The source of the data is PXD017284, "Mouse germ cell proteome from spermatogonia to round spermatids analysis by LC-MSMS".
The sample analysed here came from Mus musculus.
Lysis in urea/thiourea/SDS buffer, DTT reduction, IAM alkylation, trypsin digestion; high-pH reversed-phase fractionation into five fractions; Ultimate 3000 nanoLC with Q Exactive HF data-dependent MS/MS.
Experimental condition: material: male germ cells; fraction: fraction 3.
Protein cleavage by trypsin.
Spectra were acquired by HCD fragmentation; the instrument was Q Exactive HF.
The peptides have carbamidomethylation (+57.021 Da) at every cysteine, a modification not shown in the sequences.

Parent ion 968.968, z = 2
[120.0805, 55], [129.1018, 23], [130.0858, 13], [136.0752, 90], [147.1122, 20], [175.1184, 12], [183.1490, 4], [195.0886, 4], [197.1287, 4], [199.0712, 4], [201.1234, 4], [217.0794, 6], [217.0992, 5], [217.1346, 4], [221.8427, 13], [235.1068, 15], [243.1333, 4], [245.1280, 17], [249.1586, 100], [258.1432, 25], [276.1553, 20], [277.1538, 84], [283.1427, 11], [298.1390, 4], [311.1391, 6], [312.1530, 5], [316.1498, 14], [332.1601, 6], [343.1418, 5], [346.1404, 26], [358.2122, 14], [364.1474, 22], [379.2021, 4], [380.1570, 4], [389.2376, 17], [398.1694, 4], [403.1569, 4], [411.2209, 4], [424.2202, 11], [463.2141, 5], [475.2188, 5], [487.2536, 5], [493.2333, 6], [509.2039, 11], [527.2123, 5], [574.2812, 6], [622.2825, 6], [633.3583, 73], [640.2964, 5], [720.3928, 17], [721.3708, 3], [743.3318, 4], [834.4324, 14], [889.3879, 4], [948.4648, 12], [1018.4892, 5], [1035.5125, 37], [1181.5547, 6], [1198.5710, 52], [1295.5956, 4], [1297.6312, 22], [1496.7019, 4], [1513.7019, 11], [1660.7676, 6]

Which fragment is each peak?
120.0805  immonium F
129.1018  y1-18
130.0858  y1-17
136.0752  immonium Y
147.1122  y1
199.0712  internal-SE-18
217.0794  internal-SE
217.1346  internal-PF-28
235.1068  internal-FS
243.1333  internal-IE
245.1280  internal-PF
249.1586  a2
258.1432  y2-18
276.1553  y2
277.1538  b2
283.1427  internal-YF-28
298.1390  internal-SEV-18
311.1391  internal-YF
316.1498  internal-SEV
332.1601  internal-SPF
346.1404  internal-FSE-18
358.2122  internal-PFI
364.1474  internal-FSE
380.1570  internal-YFS-18
389.2376  y3
398.1694  internal-YFS
403.1569  internal-SNNS
424.2202  b3
463.2141  internal-FSEV
487.2536  internal-PFIE
527.2123  internal-YFSE
622.2825  b5-18
633.3583  y5
640.2964  b5
720.3928  y6
834.4324  y7
948.4648  y8
1018.4892  y9-17
1035.5125  y9
1181.5547  y10-17
1198.5710  y10
1297.6312  y11
1496.7019  y13-17
1513.7019  y13
1660.7676  y14

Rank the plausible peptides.
* LYFSEVYSNNSPFIEK - 99%

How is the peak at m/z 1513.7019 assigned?
Identity of m/z 1513.7019: y13 - the last 13 residues (SEVYSNNSPFIEK), charge 1+.

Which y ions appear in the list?
y1, y2, y3, y5, y6, y7, y8, y9, y10, y11, y13 and y14.

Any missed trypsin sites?
No missed sites.

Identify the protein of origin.
DNA helicase MCM8 (Mcm8, Q9CWV1), residues 73 to 88.